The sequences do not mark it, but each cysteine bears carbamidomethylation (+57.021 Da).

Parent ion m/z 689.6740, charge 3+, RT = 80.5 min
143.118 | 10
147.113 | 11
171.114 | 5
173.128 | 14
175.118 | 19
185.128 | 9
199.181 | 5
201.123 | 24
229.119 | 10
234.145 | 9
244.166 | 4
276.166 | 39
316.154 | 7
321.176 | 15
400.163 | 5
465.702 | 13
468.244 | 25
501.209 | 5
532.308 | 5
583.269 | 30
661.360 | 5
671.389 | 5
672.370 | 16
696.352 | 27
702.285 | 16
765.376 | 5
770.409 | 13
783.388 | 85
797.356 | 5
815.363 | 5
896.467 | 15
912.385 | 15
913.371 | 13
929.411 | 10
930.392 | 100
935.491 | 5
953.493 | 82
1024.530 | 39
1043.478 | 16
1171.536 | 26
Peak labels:
* 147.113 = y1
* 234.145 = y2
* 321.176 = y3
* 468.244 = y4
* 583.269 = y5
* 696.352 = y6
* 783.388 = y7
* 896.467 = y8
* 953.493 = y9
* 1024.530 = y10
* 400.163 = b3
* 501.209 = b4
* 702.285 = b6
* 815.363 = b7
* 930.392 = b8
* 465.702 = b8++
* 1043.478 = b9
* 1171.536 = b11
* 765.376 = y7-H2O
* 935.491 = y9-H2O
* 797.356 = b7-H2O
* 912.385 = b8-H2O
* 913.371 = b8-NH3
* 143.118 = int. GL-CO
* 171.114 = int. GL
* 173.128 = int. SL-CO
* 185.128 = int. IA
* 201.123 = int. SL
* 229.119 = int. LN[Deamidated]
Suggested sequence: FDHTNSLN[Deamidated]IAGLSLDFSSK
Certainty: 99%
Elemental formula: C91H139N23O32 | Backbone bonds with an ion: 15 of 18 | From protein: Apolipoprotein B-100 (APOB, P04114) | Location: 1751-1769 | Species: Homo sapiens

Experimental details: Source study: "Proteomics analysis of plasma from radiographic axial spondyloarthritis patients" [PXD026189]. This one is from Homo sapiens. Sample conditions: material: depleted plasma; time: baseline; treatment: none (pre-treatment); clinical group: axial spondyloarthritis, responder. Protease used: trypsin. The experiment used Q Exactive HF as its mass spectrometer.